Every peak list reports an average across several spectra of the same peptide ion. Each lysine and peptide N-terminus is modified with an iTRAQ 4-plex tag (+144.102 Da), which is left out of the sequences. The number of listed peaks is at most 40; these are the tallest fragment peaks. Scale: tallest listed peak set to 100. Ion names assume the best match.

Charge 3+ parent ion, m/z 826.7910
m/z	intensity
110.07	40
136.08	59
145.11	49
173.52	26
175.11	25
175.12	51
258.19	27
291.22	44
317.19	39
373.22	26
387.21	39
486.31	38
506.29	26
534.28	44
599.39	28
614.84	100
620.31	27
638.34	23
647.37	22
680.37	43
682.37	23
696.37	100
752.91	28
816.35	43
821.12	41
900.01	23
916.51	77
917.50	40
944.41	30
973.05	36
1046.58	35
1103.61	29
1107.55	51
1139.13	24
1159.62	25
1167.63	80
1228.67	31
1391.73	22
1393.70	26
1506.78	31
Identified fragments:
175.12  y1
680.37  y6
1107.55  y11
916.51  y17++
973.05  y18++
1046.58  y19++
1103.61  y20++
1139.13  y21++
387.21  b3
534.28  b4
647.37  b5
900.01  b16++
506.29  a4
821.12  precursor-NH3+++
145.11  cleaved tag
Hits:
#1 GANFLTQILLRPGASDLTGSFR (very likely, 90%)
PTMs: only the fixed ones
Chemical formula: C108[13C]3H180N31[15N]O32
Calculated monoisotopic mass: 2477.3512 Da
Share of listed intensity explained: 38%
Bond coverage: 8 of 21
Residues the ladder does not order: T6-R11, P12-D16, L17-F21

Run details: Organism(s): Plasmodium falciparum. Fragmentation type: HCD.